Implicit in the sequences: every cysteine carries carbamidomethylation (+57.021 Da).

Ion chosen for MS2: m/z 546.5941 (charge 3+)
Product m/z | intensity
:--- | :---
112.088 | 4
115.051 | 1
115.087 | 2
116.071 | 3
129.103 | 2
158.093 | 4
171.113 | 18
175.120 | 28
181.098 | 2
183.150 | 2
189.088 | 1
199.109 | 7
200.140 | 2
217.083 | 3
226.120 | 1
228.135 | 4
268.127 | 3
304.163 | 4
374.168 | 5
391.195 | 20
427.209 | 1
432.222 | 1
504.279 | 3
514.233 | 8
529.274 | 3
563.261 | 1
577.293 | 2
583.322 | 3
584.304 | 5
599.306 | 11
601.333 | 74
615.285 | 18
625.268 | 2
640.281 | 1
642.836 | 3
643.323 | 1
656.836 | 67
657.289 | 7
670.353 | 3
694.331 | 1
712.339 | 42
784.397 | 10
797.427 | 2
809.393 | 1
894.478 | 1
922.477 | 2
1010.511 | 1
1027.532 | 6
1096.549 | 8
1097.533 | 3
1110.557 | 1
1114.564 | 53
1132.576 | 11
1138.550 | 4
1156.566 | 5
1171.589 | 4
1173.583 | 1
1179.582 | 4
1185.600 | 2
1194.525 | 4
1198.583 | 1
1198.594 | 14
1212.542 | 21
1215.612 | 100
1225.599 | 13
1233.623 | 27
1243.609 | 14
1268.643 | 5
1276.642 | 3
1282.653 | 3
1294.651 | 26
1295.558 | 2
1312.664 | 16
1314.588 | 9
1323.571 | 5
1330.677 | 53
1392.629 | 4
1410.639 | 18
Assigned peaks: 175.12 [y1 +R] | 304.16 [y2 +E] | 391.20 [y3 +S] | 504.28 [y4 +I] | 601.33 [y5 +P] | 563.26 [y9^2] | 1212.54 [y10 +S] | 1410.64 [y12 +PT] | 115.05 [b2 +GG] | 228.14 [b3 +I] | 158.09 [y1-17] | 374.17 [y3-17] | 583.32 [y5-18] | 584.30 [y5-17] | 670.35 [y6-98] | 784.40 [y7-98] | 1027.53 [y9-98] | 1114.56 [y10-98] | 1194.53 [y10-18] | 1215.61 [y11-98] | 1312.66 [y12-98] | 1392.63 [y12-18] | 656.84 [y12-98^2] | 427.21 [b9-17^2] | 615.29 [b12-18^2] | 200.14 [a3] | 171.11 [internal-GI] | 181.10 [internal-PT-18] | 189.09 [internal-TS] | 199.11 [internal-PT] | 217.08 [internal-SE] | 432.22 [internal-TSSR] | 529.27 [internal-PTSSR] | 643.32 [internal-PTSSRN] | 112.09 [R-17 immonium]
Suggested sequence: GGIPTSSRNS[Phospho]PISER
How sure: confident
Close rivals: none found
Modified residues: phosphorylation on S10
Formula: C63H109N22O27P
Cleavages seen: 9 of 14
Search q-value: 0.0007
Source protein: Membrane-associated guanylate kinase, WW and PDZ domain-containing protein 2-like (A0A913XPW5)
Species: Exaiptasia diaphana
Measured neutral mass: 1636.760 Da

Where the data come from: Organism(s): Exaiptasia diaphana. Sample conditions: material: whole anemones; extract: TiO2 phosphopeptide enrichment after high pH fractionation. Digested with trypsin. Note that fragments of known charge are reported as if singly charged.